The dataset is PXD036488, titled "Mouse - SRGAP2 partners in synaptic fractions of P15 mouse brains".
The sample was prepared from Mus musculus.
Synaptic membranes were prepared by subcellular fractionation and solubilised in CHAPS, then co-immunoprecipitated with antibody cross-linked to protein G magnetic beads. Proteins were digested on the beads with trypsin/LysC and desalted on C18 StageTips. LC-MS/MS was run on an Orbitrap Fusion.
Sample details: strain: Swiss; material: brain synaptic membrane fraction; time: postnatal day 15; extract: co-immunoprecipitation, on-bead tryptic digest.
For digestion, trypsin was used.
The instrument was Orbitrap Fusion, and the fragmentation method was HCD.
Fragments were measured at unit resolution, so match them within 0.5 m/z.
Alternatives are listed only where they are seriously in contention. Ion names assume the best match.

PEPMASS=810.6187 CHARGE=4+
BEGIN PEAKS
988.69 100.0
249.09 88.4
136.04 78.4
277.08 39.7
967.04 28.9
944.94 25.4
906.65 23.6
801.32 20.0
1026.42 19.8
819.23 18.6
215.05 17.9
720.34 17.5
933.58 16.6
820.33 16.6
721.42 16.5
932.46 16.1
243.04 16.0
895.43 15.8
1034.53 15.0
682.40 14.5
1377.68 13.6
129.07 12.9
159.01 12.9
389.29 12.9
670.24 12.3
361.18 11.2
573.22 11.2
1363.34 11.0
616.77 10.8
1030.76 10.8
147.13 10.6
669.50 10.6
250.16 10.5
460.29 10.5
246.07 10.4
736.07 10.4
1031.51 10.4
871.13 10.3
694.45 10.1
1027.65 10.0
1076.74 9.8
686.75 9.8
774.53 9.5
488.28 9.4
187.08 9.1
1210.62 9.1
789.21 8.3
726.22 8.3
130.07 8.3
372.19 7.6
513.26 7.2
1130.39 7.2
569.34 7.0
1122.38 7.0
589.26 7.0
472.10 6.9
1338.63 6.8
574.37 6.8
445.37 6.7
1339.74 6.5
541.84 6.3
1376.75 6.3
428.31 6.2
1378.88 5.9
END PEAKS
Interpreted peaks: 147.13 y1 +K; 389.29 y3 +NK; 488.28 y4 +V; 895.43 y7 +FM[+15.9949]L; 1210.62 y9 +EW; 1338.63 y10 +Q; 906.65 y22 3+; 944.94 y23 3+ +D; 988.69 y24 3+ +M; 277.08 b2 +YL; 720.34 b12 2+; 1376.75 b22 2+; 129.07 y1-H2O; 372.19 y3-NH3; 819.23 b7-H2O; 1034.53 b9-H2O; 249.09 a2; 136.04 imm(Y); 159.01 imm(W); 1339.74 y10 isotope
Top hit: YLMDTGRNTEEEEAMMQEWFM[+15.9949]LVNKK, 0.99
PTMs: oxidation on M21 | Chemical formula: C139H215N35O46S4 | Theoretical neutral mass: 3238.4443 Da | Precursor mass error: +0.4 ppm | From protein: EH domain-binding protein 1 (Ehbp1, Q69ZW3) | Location: 1101-1126 | Protein's organism: Mus musculus | Residues the ladder does not order: Y1-L2, T5-E12, E13-M16, E18-W19, F20-L22, N24-K25